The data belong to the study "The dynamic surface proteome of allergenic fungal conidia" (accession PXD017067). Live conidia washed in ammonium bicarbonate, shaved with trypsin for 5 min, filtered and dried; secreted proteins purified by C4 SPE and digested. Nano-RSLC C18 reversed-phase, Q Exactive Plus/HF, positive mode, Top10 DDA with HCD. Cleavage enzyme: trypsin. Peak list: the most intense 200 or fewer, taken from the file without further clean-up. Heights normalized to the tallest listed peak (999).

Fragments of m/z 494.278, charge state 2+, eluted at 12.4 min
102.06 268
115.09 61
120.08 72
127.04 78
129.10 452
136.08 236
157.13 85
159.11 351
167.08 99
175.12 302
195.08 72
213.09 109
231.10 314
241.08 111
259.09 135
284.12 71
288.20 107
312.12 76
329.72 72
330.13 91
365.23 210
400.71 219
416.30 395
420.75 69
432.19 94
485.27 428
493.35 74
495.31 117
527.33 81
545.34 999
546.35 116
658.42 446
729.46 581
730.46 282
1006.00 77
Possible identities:
1. EEALEKLR: near certain
Formula: C42H74N12O15; Residues the ladder does not order: none
Fragment assignments: 102.06 a1 | 175.12 y1 | 231.10 a2 | 241.08 b2-H2O | 259.09 b2 | 288.20 y2 | 312.12 b3-H2O | 329.72 y5++ | 330.13 b3 | 365.23 y6++ | 416.30 y3 | 420.75 y7-H2O++ | 485.27 precursor-H2O++ | 527.33 y4-H2O | 545.34 y4 | 546.35 y4 iso1 | 658.42 y5 | 729.46 y6 | 730.46 y6 iso1